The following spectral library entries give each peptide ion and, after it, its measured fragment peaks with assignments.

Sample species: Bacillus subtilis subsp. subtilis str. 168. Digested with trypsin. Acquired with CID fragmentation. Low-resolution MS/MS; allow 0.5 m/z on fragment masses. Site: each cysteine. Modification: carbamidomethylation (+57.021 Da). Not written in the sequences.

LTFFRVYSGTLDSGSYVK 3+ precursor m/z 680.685
388.33:12.4
426.17:25.6
450.30:21.1
513.52:11.2
515.35:11.9
539.30:35.6
548.50:10.1
553.24:15.0 (y5)
557.84:20.8
564.46:13.5
567.30:13.5
577.70:19.4
587.09:13.8 (b10 2+)
611.33:12.0
613.08:16.3
620.57:11.4
622.62:12.5
625.33:10.3
629.70:16.5
632.36:26.1
634.34:42.4 (b11-H2O 2+)
635.01:10.3
640.35:33.3 (y6)
644.97:30.6
646.45:11.0
655.50:12.1
656.26:13.6
658.25:11.2
660.01:14.1
662.04:35.4
663.07:21.3
668.88:75.7
671.17:35.5
671.89:12.3
703.44:12.5
744.56:19.1 (b13 2+)
755.35:100.0 (y7)
756.35:13.2 (y7 isotope)
764.11:11.9
788.35:21.6
789.11:11.0
821.36:79.5
822.38:26.7
823.61:14.9
827.99:17.2
840.19:32.8 (y15 2+)
841.37:18.2
868.37:22.5 (y8)
877.60:25.6
904.64:59.7
913.66:98.6 (y16 2+)
927.83:38.8
928.62:12.5
955.37:17.2
964.26:10.7 (y17 2+)
968.75:13.5
971.51:16.4
1003.44:14.3
1014.63:11.2 (b8)
1026.65:10.7 (y10)
1046.52:10.5
1113.72:10.5 (y11)
1155.53:10.0
1159.63:10.4
Certainty: 99%

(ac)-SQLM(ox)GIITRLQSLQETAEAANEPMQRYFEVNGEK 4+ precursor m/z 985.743
684.42:11.5
749.65:21.7
813.97:14.8
871.26:21.2
878.68:16.5
901.65:15.3
906.79:34.5
910.70:13.2
913.44:12.2
914.44:12.5
915.96:16.2
924.32:14.2
939.61:11.4
941.92:27.1
942.79:32.5
947.27:10.2
950.58:15.1
955.90:13.7
957.47:11.0
958.43:12.3
959.23:14.2
963.15:15.8
967.68:22.7
968.68:21.9
970.74:17.6
971.54:11.8
972.61:10.3
1006.84:49.8 (y17 2+)
1013.93:14.4
1028.94:10.8
1040.01:11.4
1042.29:37.5 (y18 2+)
1044.34:10.0
1045.66:14.7
1047.52:20.1
1064.81:14.3
1079.34:27.5
1085.29:41.5 (y28 3+)
1092.81:39.9 (y19 2+)
1093.69:11.6
1094.70:10.7
1122.86:25.4 (y29 3+)
1132.62:16.0
1137.27:15.2
1141.95:68.8 (y30 3+)
1147.80:11.3
1157.31:44.5 (y20 2+)
1174.51:10.0
1179.64:19.9
1185.48:63.1
1186.20:16.1
1212.96:10.1
1217.52:24.1
1221.45:32.3 (y21 2+)
1222.34:21.6
1223.22:100.0
1223.96:26.4
1266.05:14.9
1266.78:13.0
1298.82:15.9
1299.86:13.0
1321.50:38.8 (y23 2+)
1329.07:11.8
1499.05:12.0
Certainty: 90%